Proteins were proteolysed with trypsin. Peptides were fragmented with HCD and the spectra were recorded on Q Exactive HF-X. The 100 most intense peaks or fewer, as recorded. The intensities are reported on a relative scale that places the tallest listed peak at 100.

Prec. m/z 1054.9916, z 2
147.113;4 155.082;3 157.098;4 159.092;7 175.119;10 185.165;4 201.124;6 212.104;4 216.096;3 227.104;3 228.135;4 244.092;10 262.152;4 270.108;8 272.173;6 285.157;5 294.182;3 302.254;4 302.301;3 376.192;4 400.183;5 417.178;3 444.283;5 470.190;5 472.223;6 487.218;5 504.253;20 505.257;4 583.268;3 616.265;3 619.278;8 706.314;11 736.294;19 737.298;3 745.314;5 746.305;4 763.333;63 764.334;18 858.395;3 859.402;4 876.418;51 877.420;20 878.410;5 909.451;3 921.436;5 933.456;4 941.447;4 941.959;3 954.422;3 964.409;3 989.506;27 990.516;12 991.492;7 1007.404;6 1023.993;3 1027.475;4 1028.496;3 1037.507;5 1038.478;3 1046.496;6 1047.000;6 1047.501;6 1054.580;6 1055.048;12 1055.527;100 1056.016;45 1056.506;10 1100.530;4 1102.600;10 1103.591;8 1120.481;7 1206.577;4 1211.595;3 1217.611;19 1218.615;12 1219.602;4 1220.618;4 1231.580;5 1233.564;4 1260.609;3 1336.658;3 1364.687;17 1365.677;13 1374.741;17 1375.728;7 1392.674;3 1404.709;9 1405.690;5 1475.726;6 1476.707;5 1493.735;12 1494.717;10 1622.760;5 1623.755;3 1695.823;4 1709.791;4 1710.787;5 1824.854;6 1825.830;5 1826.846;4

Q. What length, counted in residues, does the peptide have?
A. Residues: 20.

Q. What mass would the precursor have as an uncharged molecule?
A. (m/z − 1.00728) × 2 = 2107.969 Da.

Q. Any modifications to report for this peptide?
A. No, nothing to report.

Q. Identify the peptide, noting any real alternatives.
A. GVQDSEEFDLIIGSDGANSR [almost certain, 99%]

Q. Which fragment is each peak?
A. 175.119 y1, 262.152 y2, 376.192 y3, 504.253 y5, 619.278 y6, 706.314 y7, 763.333 y8, 876.418 y9, 989.506 y10, 1102.600 y11, 1217.611 y12, 1364.687 y13, 1493.735 y14, 1622.760 y15, 1709.791 y16, 1824.854 y17, 157.098 b2, 285.157 b3, 400.183 b4, 487.218 b5, 616.265 b6, 745.314 b7, 1007.404 b9, 1120.481 b10, 1233.564 b11, 746.305 y8-NH3, 858.395 y9-H2O, 859.402 y9-NH3, 1475.726 y14-H2O, 1476.707 y14-NH3, 470.190 b5-NH3, 1046.496 precursor-NH3^2, 228.135 VQ internal, 244.092 QD internal, 505.257 y5 M+1, 764.334 y8 M+1, 877.420 y9 M+1, 990.516 y10 M+1, 1047.000 precursor-NH3^2 M+1, 1047.501 precursor-NH3^2 M+2, 1218.615 y12 M+1, 1623.755 y15 M+1, 1710.787 y16 M+1

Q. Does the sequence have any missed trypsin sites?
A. Zero.

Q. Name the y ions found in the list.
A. y1, y2, y3, y5, y6, y7, y8, y9, y10, y11, y12, y13, y14, y15, y16 and y17.

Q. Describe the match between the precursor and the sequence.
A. Taking 1054.9902 as the calculated m/z, the error equals +1.3 ppm.